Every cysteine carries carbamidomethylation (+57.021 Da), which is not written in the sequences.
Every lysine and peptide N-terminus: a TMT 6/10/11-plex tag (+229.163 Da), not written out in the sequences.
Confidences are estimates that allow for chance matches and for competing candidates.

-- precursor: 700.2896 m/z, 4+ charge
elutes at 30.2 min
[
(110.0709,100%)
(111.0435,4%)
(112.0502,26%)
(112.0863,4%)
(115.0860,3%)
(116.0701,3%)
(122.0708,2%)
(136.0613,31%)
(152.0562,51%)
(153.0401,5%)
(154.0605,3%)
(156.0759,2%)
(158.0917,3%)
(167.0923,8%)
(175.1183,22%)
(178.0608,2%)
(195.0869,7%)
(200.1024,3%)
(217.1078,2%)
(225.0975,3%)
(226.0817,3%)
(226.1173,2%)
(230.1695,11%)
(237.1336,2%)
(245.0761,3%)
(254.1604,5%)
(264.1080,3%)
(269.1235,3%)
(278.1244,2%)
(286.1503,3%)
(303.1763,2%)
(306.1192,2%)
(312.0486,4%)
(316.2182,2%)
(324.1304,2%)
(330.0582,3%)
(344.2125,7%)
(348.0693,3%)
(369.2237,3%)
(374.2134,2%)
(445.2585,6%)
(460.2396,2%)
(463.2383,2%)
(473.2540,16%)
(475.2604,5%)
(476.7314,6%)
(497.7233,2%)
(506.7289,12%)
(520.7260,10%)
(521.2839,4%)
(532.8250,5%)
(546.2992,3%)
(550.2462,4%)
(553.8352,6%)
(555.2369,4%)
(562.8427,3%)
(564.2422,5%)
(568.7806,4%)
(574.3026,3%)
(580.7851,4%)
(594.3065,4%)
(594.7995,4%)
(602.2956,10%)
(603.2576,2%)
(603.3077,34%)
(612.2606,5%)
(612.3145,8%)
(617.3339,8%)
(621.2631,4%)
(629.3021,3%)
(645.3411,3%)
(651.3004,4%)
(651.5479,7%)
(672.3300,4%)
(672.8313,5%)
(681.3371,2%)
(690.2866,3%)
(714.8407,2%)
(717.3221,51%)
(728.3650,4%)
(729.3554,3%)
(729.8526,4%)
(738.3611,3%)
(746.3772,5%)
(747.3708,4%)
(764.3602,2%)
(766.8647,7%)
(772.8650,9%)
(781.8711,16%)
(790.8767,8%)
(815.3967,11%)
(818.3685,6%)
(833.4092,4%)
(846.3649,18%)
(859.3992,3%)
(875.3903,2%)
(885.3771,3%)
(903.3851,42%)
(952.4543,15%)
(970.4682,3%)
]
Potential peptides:
  NEEDEGHS[+79.9663]NSS[+79.9663]PRHSEAATAQR, unlikely
  NEEDEGHSNSS[+79.9663]PRHS[+79.9663]EAATAQR, unlikely
  NEEDEGHSNS[+79.9663]S[+79.9663]PRHSEAATAQR, unlikely
  NEEDEGHS[+79.9663]NSSPRHS[+79.9663]EAATAQR, unlikely
The site of the modification is ambiguous.
Source protein: Heterogeneous nuclear ribonucleoprotein D0 (HNRNPD, Q14103)
Position in protein: 73-94
Precursor neutral mass: 2797.129 Da
Interpreted peaks under the best match: y1 +R = 175.12; y2 +Q = 303.18; y3 +A = 374.21; y4 +T = 475.26; y5 +A = 546.30; y6 +A = 617.33; y7 +E = 746.38; y8 +S = 833.41; y9 +H = 970.47; y11(2+) +PR = 612.31; b1 +N = 344.21; b2 +E = 473.25; b3 +E = 602.30; b4 +D = 717.32; b5 +E = 846.36; b6 +G = 903.39; b7(2+) +H = 520.73; y1-17 = 158.09; y2-17 = 286.15; y7-18 = 728.37; y7-17 = 729.36; y8-18 = 815.40; y9-18 = 952.45; y9-18(2+) = 476.73; y11-18(2+) = 603.31; b6-18 = 885.38; b8-98(2+) = 555.24; b9-98(2+) = 612.26; a1 = 316.22; a2 = 445.26; a3 = 574.30; a5 = 818.37; a6 = 875.39; int GH-28 = 167.09; int GH = 195.09; int AQ = 200.10; int HS = 225.10; int ED = 245.08; int PR = 254.16; int EGH-18 = 306.12; int EGH = 324.13; H immonium = 110.07; R-17 immonium = 112.09; cleaved tag = 230.17

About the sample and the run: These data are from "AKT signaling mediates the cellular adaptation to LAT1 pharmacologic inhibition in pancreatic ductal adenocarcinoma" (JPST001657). This sample is of Homo sapiens origin. Protease for the digest: trypsin. Source instrument: Q Exactive.